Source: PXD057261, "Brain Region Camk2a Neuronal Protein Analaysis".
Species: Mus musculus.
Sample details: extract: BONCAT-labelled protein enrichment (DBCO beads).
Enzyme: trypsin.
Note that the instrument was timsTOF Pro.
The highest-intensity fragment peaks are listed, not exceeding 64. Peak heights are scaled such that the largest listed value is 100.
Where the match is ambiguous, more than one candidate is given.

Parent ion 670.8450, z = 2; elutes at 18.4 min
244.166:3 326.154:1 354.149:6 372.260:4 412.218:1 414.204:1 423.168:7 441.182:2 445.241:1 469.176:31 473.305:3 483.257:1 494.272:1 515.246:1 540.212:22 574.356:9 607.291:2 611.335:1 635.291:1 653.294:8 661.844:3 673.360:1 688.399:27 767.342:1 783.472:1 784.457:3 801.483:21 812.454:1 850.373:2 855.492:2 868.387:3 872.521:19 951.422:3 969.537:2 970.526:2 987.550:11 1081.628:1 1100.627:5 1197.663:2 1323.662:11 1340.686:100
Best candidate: C[Pyro-carbamidomethyl]PLDALNTTKPK
Match probability: 75%
Precursor neutral mass: 1339.675 Da
What each peak is:
244.166 3 y2
326.154 1 a3
354.149 6 b3
372.260 4 y3
412.218 1 ?
414.204 1 ?
423.168 7 ?
441.182 2 a4
445.241 1 int NTTK
469.176 31 b4
473.305 3 y4
483.257 1 ?
494.272 1 y9++
515.246 1 ?
540.212 22 b5
574.356 9 y5
607.291 2 ?
611.335 1 ?
635.291 1 b6-H2O
653.294 8 b6
661.844 3 prec-H2O++
673.360 1 ?
688.399 27 y6
767.342 1 b7
783.472 1 y7-H2O
784.457 3 y7-NH3
801.483 21 y7
812.454 1 ?
850.373 2 b8-H2O
855.492 2 y8-NH3
868.387 3 b8
872.521 19 y8
951.422 3 b9-H2O
969.537 2 y9-H2O
970.526 2 y9-NH3
987.550 11 y9
1081.628 1 ?
1100.627 5 y10
1197.663 2 ?
1323.662 11 ?
1340.686 100 prec